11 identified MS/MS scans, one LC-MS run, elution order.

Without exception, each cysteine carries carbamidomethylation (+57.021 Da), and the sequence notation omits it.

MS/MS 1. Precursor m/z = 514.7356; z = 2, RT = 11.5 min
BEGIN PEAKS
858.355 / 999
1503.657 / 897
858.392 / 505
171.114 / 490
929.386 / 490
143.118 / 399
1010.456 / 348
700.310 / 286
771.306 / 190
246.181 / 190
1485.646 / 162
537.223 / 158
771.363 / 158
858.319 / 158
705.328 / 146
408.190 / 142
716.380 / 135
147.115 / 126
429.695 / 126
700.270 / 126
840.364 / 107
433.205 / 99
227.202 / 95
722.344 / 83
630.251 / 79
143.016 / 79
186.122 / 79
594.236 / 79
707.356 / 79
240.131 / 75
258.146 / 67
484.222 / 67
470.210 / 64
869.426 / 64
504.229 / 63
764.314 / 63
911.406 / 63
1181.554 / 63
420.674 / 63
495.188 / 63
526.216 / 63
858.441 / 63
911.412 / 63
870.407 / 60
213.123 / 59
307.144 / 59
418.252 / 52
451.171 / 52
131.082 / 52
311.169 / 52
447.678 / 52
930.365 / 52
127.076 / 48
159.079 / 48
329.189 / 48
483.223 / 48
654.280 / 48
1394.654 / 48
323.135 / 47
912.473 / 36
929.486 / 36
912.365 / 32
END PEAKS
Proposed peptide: VASAYETCK
Confidence: confident, 99%
Calculated mass: 1027.4644 Da
Mass error: -7.6 ppm
Bonds covered: 8 of 8
What each peak is:
BEGIN PEAKS
858.355 / 999 = y7
1503.657 / 897 = unknown
858.392 / 505 = unknown
171.114 / 490 = b2
929.386 / 490 = y8
143.118 / 399 = a2
1010.456 / 348 = unknown
700.310 / 286 = y5
771.306 / 190 = y6
246.181 / 190 = unknown
1485.646 / 162 = unknown
537.223 / 158 = y4
771.363 / 158 = unknown
858.319 / 158 = unknown
705.328 / 146 = unknown
408.190 / 142 = y3
716.380 / 135 = unknown
147.115 / 126 = y1
429.695 / 126 = y7 2+
700.270 / 126 = unknown
840.364 / 107 = y7-H2O
433.205 / 99 = unknown
227.202 / 95 = unknown
722.344 / 83 = b7
630.251 / 79 = unknown
143.016 / 79 = unknown
186.122 / 79 = unknown
594.236 / 79 = unknown
707.356 / 79 = unknown
240.131 / 75 = b3-H2O
258.146 / 67 = b3
484.222 / 67 = unknown
470.210 / 64 = unknown
869.426 / 64 = unknown
504.229 / 63 = unknown
764.314 / 63 = unknown
911.406 / 63 = y8-H2O
1181.554 / 63 = unknown
420.674 / 63 = y7-H2O 2+
495.188 / 63 = unknown
526.216 / 63 = unknown
858.441 / 63 = unknown
911.412 / 63 = unknown
870.407 / 60 = unknown
213.123 / 59 = unknown
307.144 / 59 = y2
418.252 / 52 = unknown
451.171 / 52 = unknown
131.082 / 52 = int AS-CO
311.169 / 52 = b4-H2O
447.678 / 52 = unknown
930.365 / 52 = unknown
127.076 / 48 = unknown
159.079 / 48 = int AS
329.189 / 48 = b4
483.223 / 48 = unknown
654.280 / 48 = unknown
1394.654 / 48 = unknown
323.135 / 47 = unknown
912.473 / 36 = unknown
929.486 / 36 = unknown
912.365 / 32 = y8-NH3
END PEAKS

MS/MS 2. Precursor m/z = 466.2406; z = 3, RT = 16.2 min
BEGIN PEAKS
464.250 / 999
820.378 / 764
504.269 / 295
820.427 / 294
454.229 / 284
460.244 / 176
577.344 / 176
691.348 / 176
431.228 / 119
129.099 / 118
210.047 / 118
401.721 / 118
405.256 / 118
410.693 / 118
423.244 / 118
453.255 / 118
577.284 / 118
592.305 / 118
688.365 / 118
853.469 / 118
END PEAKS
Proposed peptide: KLYGDNEITTSR
Confidence: fairly confident, 90%
Calculated mass: 1395.6994 Da
Mass error: +0.4 ppm
Bonds covered: 5 of 11
What each peak is:
BEGIN PEAKS
464.250 / 999 = y4
820.378 / 764 = b7
504.269 / 295 = unknown
820.427 / 294 = y7
454.229 / 284 = unknown
460.244 / 176 = p-H2O 3+
577.344 / 176 = y5
691.348 / 176 = b6
431.228 / 119 = unknown
129.099 / 118 = unknown
210.047 / 118 = unknown
401.721 / 118 = y7-H2O 2+
405.256 / 118 = b3
410.693 / 118 = b7 2+
423.244 / 118 = unknown
453.255 / 118 = unknown
577.284 / 118 = b5
592.305 / 118 = unknown
688.365 / 118 = y6-H2O
853.469 / 118 = unknown
END PEAKS

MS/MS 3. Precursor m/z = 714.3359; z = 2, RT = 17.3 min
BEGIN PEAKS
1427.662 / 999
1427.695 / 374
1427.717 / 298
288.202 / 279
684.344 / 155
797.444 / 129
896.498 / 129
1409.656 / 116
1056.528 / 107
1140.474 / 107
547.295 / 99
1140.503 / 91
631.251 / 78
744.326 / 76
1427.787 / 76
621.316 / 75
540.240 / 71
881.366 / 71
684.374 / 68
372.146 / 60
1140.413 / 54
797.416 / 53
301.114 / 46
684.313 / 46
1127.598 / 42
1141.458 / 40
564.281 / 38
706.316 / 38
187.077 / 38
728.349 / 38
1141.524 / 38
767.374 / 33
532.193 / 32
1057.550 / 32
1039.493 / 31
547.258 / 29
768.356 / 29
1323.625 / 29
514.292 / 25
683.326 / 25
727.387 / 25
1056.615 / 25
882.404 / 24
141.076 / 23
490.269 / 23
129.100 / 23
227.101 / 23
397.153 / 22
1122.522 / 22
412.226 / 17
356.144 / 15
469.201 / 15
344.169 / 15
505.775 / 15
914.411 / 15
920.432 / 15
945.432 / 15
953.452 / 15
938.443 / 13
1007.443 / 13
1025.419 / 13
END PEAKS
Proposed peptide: DANACVIHGSDLR
Confidence: confident, 99%
Calculated mass: 1426.6623 Da
Mass error: -3.5 ppm
Bonds covered: 10 of 12
What each peak is:
BEGIN PEAKS
1427.662 / 999 = p
1427.695 / 374 = unknown
1427.717 / 298 = unknown
288.202 / 279 = y2
684.344 / 155 = y6
797.444 / 129 = unknown
896.498 / 129 = y8
1409.656 / 116 = unknown
1056.528 / 107 = y9
1140.474 / 107 = b11
547.295 / 99 = y5
1140.503 / 91 = unknown
631.251 / 78 = b6
744.326 / 76 = b7
1427.787 / 76 = unknown
621.316 / 75 = y11 2+
540.240 / 71 = unknown
881.366 / 71 = b8
684.374 / 68 = unknown
372.146 / 60 = b4
1140.413 / 54 = unknown
797.416 / 53 = y7
301.114 / 46 = b3
684.313 / 46 = unknown
1127.598 / 42 = y10
1141.458 / 40 = unknown
564.281 / 38 = y10 2+
706.316 / 38 = unknown
187.077 / 38 = b2
728.349 / 38 = unknown
1141.524 / 38 = unknown
767.374 / 33 = unknown
532.193 / 32 = b5
1057.550 / 32 = unknown
1039.493 / 31 = y9-NH3
547.258 / 29 = unknown
768.356 / 29 = unknown
1323.625 / 29 = unknown
514.292 / 25 = unknown
683.326 / 25 = unknown
727.387 / 25 = unknown
1056.615 / 25 = unknown
882.404 / 24 = unknown
141.076 / 23 = unknown
490.269 / 23 = y4
129.100 / 23 = unknown
227.101 / 23 = unknown
397.153 / 22 = int HGSD
1122.522 / 22 = unknown
412.226 / 17 = unknown
356.144 / 15 = unknown
469.201 / 15 = unknown
344.169 / 15 = unknown
505.775 / 15 = unknown
914.411 / 15 = unknown
920.432 / 15 = b9-H2O
945.432 / 15 = unknown
953.452 / 15 = unknown
938.443 / 13 = b9
1007.443 / 13 = b10-H2O
1025.419 / 13 = b10
END PEAKS

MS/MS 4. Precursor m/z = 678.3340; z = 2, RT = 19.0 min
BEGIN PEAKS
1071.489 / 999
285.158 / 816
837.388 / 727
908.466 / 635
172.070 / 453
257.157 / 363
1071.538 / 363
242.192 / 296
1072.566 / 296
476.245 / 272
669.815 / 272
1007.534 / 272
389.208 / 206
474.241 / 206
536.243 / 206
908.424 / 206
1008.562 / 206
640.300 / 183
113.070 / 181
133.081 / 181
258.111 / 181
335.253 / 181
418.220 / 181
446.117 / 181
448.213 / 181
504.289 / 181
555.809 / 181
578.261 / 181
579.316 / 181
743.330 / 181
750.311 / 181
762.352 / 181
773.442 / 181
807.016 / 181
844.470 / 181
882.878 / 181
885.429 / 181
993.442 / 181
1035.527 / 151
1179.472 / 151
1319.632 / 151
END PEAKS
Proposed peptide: NGLYATM[+15.9949]LSNQK
Confidence: confident, 99%
Calculated mass: 1354.6551 Da
Mass error: -1.2 ppm
Bonds covered: 6 of 11
What each peak is:
BEGIN PEAKS
1071.489 / 999 = unknown
285.158 / 816 = b3
837.388 / 727 = y7
908.466 / 635 = y8
172.070 / 453 = b2
257.157 / 363 = a3
1071.538 / 363 = y9
242.192 / 296 = unknown
1072.566 / 296 = unknown
476.245 / 272 = y4
669.815 / 272 = p-NH3 2+
1007.534 / 272 = unknown
389.208 / 206 = y3
474.241 / 206 = unknown
536.243 / 206 = y9 2+
908.424 / 206 = unknown
1008.562 / 206 = unknown
640.300 / 183 = unknown
113.070 / 181 = unknown
133.081 / 181 = unknown
258.111 / 181 = unknown
335.253 / 181 = unknown
418.220 / 181 = unknown
446.117 / 181 = unknown
448.213 / 181 = b4
504.289 / 181 = unknown
555.809 / 181 = unknown
578.261 / 181 = unknown
579.316 / 181 = unknown
743.330 / 181 = unknown
750.311 / 181 = b7-NH3
762.352 / 181 = unknown
773.442 / 181 = unknown
807.016 / 181 = unknown
844.470 / 181 = unknown
882.878 / 181 = unknown
885.429 / 181 = unknown
993.442 / 181 = unknown
1035.527 / 151 = unknown
1179.472 / 151 = unknown
1319.632 / 151 = unknown
END PEAKS

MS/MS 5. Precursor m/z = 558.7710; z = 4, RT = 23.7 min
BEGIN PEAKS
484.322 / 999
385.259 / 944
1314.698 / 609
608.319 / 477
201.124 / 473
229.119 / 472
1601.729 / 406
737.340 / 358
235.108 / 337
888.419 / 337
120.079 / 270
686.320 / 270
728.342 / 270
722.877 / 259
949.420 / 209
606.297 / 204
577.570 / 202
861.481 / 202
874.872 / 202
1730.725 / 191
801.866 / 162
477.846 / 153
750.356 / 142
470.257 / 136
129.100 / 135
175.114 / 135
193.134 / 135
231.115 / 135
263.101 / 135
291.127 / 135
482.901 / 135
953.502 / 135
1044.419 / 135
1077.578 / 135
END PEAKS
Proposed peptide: DFDKVTADKFM[+15.9949]GM[+15.9949]TEVPLR
Confidence: fairly confident, 90%
Calculated mass: 2231.0602 Da
Mass error: -2.4 ppm
Bonds covered: 6 of 18
What each peak is:
BEGIN PEAKS
484.322 / 999 = y4
385.259 / 944 = y3
1314.698 / 609 = unknown
608.319 / 477 = unknown
201.124 / 473 = int VT
229.119 / 472 = int EV
1601.729 / 406 = b14-H2O
737.340 / 358 = unknown
235.108 / 337 = a2
888.419 / 337 = unknown
120.079 / 270 = immonium F
686.320 / 270 = b12 2+
728.342 / 270 = y12 2+
722.877 / 259 = unknown
949.420 / 209 = unknown
606.297 / 204 = unknown
577.570 / 202 = unknown
861.481 / 202 = y7
874.872 / 202 = b15 2+
1730.725 / 191 = b15-H2O
801.866 / 162 = b14-NH3 2+
477.846 / 153 = unknown
750.356 / 142 = unknown
470.257 / 136 = unknown
129.100 / 135 = unknown
175.114 / 135 = y1
193.134 / 135 = y3 2+
231.115 / 135 = unknown
263.101 / 135 = b2
291.127 / 135 = unknown
482.901 / 135 = unknown
953.502 / 135 = unknown
1044.419 / 135 = unknown
1077.578 / 135 = unknown
END PEAKS

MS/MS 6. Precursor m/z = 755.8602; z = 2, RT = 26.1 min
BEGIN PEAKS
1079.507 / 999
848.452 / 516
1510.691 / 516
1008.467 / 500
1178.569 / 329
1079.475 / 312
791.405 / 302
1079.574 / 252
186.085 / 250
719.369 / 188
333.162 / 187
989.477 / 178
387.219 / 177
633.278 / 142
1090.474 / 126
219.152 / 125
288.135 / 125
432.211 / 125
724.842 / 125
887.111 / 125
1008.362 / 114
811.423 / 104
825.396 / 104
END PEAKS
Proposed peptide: GQFVACGSMEGLVR
Confidence: fairly confident, 90%
Calculated mass: 1509.7068 Da
Mass error: -0.6 ppm
Bonds covered: 6 of 13
What each peak is:
BEGIN PEAKS
1079.507 / 999 = y10
848.452 / 516 = y8
1510.691 / 516 = unknown
1008.467 / 500 = y9
1178.569 / 329 = y11
1079.475 / 312 = unknown
791.405 / 302 = y7
1079.574 / 252 = unknown
186.085 / 250 = b2
719.369 / 188 = unknown
333.162 / 187 = b3
989.477 / 178 = unknown
387.219 / 177 = unknown
633.278 / 142 = unknown
1090.474 / 126 = unknown
219.152 / 125 = unknown
288.135 / 125 = unknown
432.211 / 125 = b4
724.842 / 125 = unknown
887.111 / 125 = unknown
1008.362 / 114 = unknown
811.423 / 104 = unknown
825.396 / 104 = unknown
END PEAKS

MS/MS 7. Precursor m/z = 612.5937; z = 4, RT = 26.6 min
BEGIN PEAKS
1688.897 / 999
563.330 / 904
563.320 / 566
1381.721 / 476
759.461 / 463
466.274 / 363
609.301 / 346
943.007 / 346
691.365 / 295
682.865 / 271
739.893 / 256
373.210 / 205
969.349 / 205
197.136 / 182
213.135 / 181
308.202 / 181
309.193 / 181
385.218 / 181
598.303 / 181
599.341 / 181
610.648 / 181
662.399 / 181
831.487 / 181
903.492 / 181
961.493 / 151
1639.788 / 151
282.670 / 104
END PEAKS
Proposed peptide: RLDLTKPEVEAEPPLPVPPPPR
Confidence: fairly confident, 90%
Calculated mass: 2446.3584 Da
Mass error: -5.2 ppm
Bonds covered: 8 of 21
What each peak is:
BEGIN PEAKS
1688.897 / 999 = b15
563.330 / 904 = y5
563.320 / 566 = unknown
1381.721 / 476 = b12
759.461 / 463 = y7
466.274 / 363 = y4
609.301 / 346 = unknown
943.007 / 346 = b17 2+
691.365 / 295 = b12 2+
682.865 / 271 = b12-NH3 2+
739.893 / 256 = b13 2+
373.210 / 205 = unknown
969.349 / 205 = unknown
197.136 / 182 = unknown
213.135 / 181 = unknown
308.202 / 181 = unknown
309.193 / 181 = unknown
385.218 / 181 = b3
598.303 / 181 = unknown
599.341 / 181 = b5
610.648 / 181 = unknown
662.399 / 181 = y6
831.487 / 181 = unknown
903.492 / 181 = unknown
961.493 / 151 = unknown
1639.788 / 151 = unknown
282.670 / 104 = unknown
END PEAKS

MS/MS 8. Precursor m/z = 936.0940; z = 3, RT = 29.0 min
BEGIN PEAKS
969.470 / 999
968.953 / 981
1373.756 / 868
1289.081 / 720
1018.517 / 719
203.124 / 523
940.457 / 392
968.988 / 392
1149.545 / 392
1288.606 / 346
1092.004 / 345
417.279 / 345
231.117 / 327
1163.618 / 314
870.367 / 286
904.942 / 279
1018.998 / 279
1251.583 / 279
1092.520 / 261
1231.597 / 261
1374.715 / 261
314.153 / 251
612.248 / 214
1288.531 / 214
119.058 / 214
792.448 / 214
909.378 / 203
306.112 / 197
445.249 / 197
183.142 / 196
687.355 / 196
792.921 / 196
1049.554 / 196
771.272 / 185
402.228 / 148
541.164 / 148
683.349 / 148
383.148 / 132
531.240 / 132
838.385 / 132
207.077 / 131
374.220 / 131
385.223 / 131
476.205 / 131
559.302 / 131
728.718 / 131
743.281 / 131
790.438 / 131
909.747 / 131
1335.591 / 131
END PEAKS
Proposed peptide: VMDYDM[+15.9949]VGANDTIGETYIDLENRR
Confidence: fairly confident, 90%
Calculated mass: 2805.2586 Da
Mass error: +0.6 ppm
Bonds covered: 10 of 23
What each peak is:
BEGIN PEAKS
969.470 / 999 = unknown
968.953 / 981 = unknown
1373.756 / 868 = unknown
1289.081 / 720 = unknown
1018.517 / 719 = y18 2+
203.124 / 523 = a2
940.457 / 392 = y16 2+
968.988 / 392 = y17 2+
1149.545 / 392 = y20 2+
1288.606 / 346 = y22 2+
1092.004 / 345 = y19 2+
417.279 / 345 = unknown
231.117 / 327 = b2
1163.618 / 314 = unknown
870.367 / 286 = b7
904.942 / 279 = y15 2+
1018.998 / 279 = unknown
1251.583 / 279 = unknown
1092.520 / 261 = y19 2+ 13C
1231.597 / 261 = unknown
1374.715 / 261 = unknown
314.153 / 251 = unknown
612.248 / 214 = unknown
1288.531 / 214 = unknown
119.058 / 214 = unknown
792.448 / 214 = unknown
909.378 / 203 = b8-H2O
306.112 / 197 = unknown
445.249 / 197 = y3
183.142 / 196 = unknown
687.355 / 196 = unknown
792.921 / 196 = unknown
1049.554 / 196 = unknown
771.272 / 185 = b6
402.228 / 148 = unknown
541.164 / 148 = int DYDM[+15.9949]
683.349 / 148 = y11 2+
383.148 / 132 = unknown
531.240 / 132 = unknown
838.385 / 132 = unknown
207.077 / 131 = unknown
374.220 / 131 = unknown
385.223 / 131 = unknown
476.205 / 131 = unknown
559.302 / 131 = unknown
728.718 / 131 = unknown
743.281 / 131 = a6
790.438 / 131 = y13 2+
909.747 / 131 = unknown
1335.591 / 131 = unknown
END PEAKS

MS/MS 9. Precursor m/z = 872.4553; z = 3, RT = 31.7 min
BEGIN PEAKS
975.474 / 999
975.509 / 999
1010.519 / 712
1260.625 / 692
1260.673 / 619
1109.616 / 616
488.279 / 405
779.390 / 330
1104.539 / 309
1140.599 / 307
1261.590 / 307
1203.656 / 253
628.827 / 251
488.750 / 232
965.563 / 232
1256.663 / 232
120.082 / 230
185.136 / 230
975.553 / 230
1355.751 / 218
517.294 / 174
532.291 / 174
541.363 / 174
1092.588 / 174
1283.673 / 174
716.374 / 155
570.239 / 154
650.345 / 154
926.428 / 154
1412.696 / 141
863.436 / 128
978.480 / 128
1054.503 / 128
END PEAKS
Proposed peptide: ALVEGAAQNGVVFVGVEPVEDSISTK
Confidence: fairly confident, 90%
Calculated mass: 2614.3490 Da
Mass error: -1.9 ppm
Bonds covered: 10 of 25
What each peak is:
BEGIN PEAKS
975.474 / 999 = unknown
975.509 / 999 = y9
1010.519 / 712 = b11
1260.625 / 692 = y12
1260.673 / 619 = unknown
1109.616 / 616 = b12
488.279 / 405 = y9 2+
779.390 / 330 = y7
1104.539 / 309 = y10
1140.599 / 307 = unknown
1261.590 / 307 = unknown
1203.656 / 253 = y11
628.827 / 251 = unknown
488.750 / 232 = unknown
965.563 / 232 = unknown
1256.663 / 232 = b13
120.082 / 230 = immonium F
185.136 / 230 = b2
975.553 / 230 = unknown
1355.751 / 218 = b14
517.294 / 174 = y5-H2O
532.291 / 174 = unknown
541.363 / 174 = unknown
1092.588 / 174 = b12-NH3
1283.673 / 174 = unknown
716.374 / 155 = unknown
570.239 / 154 = unknown
650.345 / 154 = y6
926.428 / 154 = unknown
1412.696 / 141 = unknown
863.436 / 128 = unknown
978.480 / 128 = unknown
1054.503 / 128 = unknown
END PEAKS

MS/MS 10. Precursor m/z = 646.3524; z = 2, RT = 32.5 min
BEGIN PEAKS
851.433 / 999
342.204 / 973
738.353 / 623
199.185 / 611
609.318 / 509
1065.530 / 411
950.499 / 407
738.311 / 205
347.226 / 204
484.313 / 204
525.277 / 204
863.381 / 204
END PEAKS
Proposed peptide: LLDVLEFDATR
Confidence: fairly confident, 90%
Calculated mass: 1290.6820 Da
Mass error: +6.4 ppm
Bonds covered: 5 of 10
What each peak is:
BEGIN PEAKS
851.433 / 999 = y7
342.204 / 973 = b3
738.353 / 623 = y6
199.185 / 611 = a2
609.318 / 509 = y5
1065.530 / 411 = y9
950.499 / 407 = y8
738.311 / 205 = unknown
347.226 / 204 = unknown
484.313 / 204 = unknown
525.277 / 204 = unknown
863.381 / 204 = unknown
END PEAKS

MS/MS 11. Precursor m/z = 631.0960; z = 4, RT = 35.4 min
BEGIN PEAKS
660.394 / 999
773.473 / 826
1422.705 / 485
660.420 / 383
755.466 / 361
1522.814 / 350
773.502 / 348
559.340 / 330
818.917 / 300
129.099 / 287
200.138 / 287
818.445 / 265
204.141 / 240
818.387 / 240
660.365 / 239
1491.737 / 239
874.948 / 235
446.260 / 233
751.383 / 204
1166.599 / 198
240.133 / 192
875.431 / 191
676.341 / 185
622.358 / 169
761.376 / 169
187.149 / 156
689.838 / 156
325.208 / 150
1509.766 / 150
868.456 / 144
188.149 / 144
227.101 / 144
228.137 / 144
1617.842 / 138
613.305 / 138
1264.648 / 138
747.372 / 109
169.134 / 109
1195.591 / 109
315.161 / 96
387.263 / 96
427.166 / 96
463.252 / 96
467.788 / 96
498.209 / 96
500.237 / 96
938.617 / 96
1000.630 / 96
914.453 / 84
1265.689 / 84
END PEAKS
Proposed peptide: EKPVEGDIKPEEAVNLLTILEGK
Confidence: fairly confident, 90%
Calculated mass: 2520.3687 Da
Mass error: -5.5 ppm
Bonds covered: 10 of 22
What each peak is:
BEGIN PEAKS
660.394 / 999 = y6
773.473 / 826 = y7
1422.705 / 485 = b13
660.420 / 383 = unknown
755.466 / 361 = y7-H2O
1522.814 / 350 = unknown
773.502 / 348 = unknown
559.340 / 330 = y5
818.917 / 300 = unknown
129.099 / 287 = y1-H2O
200.138 / 287 = int NL-CO
818.445 / 265 = y15-H2O 2+
204.141 / 240 = y2
818.387 / 240 = b15 2+
660.365 / 239 = unknown
1491.737 / 239 = unknown
874.948 / 235 = b16 2+
446.260 / 233 = y4
751.383 / 204 = unknown
1166.599 / 198 = unknown
240.133 / 192 = b2-H2O
875.431 / 191 = unknown
676.341 / 185 = b12 2+
622.358 / 169 = unknown
761.376 / 169 = b14 2+
187.149 / 156 = unknown
689.838 / 156 = unknown
325.208 / 150 = unknown
1509.766 / 150 = unknown
868.456 / 144 = b8
188.149 / 144 = unknown
227.101 / 144 = int PE
228.137 / 144 = int NL
1617.842 / 138 = b15-H2O
613.305 / 138 = unknown
1264.648 / 138 = unknown
747.372 / 109 = unknown
169.134 / 109 = unknown
1195.591 / 109 = unknown
315.161 / 96 = y3-H2O
387.263 / 96 = unknown
427.166 / 96 = unknown
463.252 / 96 = unknown
467.788 / 96 = unknown
498.209 / 96 = unknown
500.237 / 96 = unknown
938.617 / 96 = unknown
1000.630 / 96 = y9
914.453 / 84 = unknown
1265.689 / 84 = unknown
END PEAKS

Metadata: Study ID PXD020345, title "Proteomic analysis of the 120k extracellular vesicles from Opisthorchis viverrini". Sample: Opisthorchis viverrini. The study characterises the proteome of purified 120k extracellular vesicles secreted by adult Opisthorchis viverrini liver flukes. The vesicles were split by sequential extraction into surface peptides released by trypsin shaving, intravesicular cargo proteins and membrane proteins. Cargo and membrane proteins were each run on a gel and cut into five slices. Enzyme used for proteolysis: trypsin. Analysis was carried out on TripleTOF 6600.